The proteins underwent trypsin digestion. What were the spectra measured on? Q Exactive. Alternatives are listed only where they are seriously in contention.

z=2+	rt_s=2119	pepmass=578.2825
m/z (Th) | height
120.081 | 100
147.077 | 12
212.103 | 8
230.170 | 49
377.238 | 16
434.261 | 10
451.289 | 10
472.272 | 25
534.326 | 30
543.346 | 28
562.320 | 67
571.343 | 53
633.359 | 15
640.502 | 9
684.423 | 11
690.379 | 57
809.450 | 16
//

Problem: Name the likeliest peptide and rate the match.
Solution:
#1 [TMT6plex]-FGQAGFNAD: 0.99

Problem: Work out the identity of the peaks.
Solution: [(120.081, "imm F"), (230.170, "intact tag"), (377.238, "b(1)"), (434.261, "b(2)"), (534.326, "a(3)"), (562.320, "b(3)"), (633.359, "b(4)"), (690.379, "b(5)")]

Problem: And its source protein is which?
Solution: Hemoglobin subunit beta-1 (ba1, Q90486), residues 119 to 127; it is shared, with other genes numbering 1.

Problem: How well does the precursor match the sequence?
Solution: The theoretical m/z is 578.2852, which gives an error of -4.7 ppm.

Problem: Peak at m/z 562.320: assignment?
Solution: The signal at m/z 562.320 is annotated b(3): the first 3 residues (FGQ), charge 1+.

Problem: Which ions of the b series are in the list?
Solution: b1, b2, b3, b4 and b5.